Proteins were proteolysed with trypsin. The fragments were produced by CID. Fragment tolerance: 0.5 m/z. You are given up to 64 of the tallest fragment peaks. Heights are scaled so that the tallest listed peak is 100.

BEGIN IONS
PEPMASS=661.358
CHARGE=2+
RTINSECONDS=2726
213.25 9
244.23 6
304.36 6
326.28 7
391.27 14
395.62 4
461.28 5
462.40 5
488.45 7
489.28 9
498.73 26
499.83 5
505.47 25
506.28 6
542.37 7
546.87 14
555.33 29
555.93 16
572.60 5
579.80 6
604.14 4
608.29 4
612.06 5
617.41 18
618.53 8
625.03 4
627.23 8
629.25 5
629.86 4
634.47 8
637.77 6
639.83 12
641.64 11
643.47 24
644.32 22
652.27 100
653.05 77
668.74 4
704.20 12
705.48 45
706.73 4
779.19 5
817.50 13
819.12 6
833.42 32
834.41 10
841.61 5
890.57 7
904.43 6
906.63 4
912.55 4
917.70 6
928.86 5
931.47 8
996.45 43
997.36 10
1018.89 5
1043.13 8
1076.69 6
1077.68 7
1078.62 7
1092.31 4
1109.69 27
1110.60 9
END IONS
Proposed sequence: VILYQSLNSER, high, 99%
Theoretical neutral mass: 1320.7038 Da
Matched intensity: 54%
Protein match: Repeat domain-containing protein (SAMN02745229_01142, A0A1M5WS57)
Species: Butyrivibrio fibrisolvens
Precursor neutral mass: 1320.701 Da
Labelled peaks: 304.36 (y2), 391.27 (y3), 505.47 (y4), 705.48 (y6), 833.42 (y7), 996.45 (y8), 498.73 (y8^2+), 1109.69 (y9), 555.33 (y9^2+), 612.06 (y10^2+), 213.25 (b2), 326.28 (b3), 489.28 (b4), 617.41 (b5), 817.50 (b7), 931.47 (b8), 461.28 (a4), 652.27 (prec-H2O^2+), 506.28 (y4 M+1), 834.41 (y7 M+1), 997.36 (y8 M+1), 1110.60 (y9 M+1)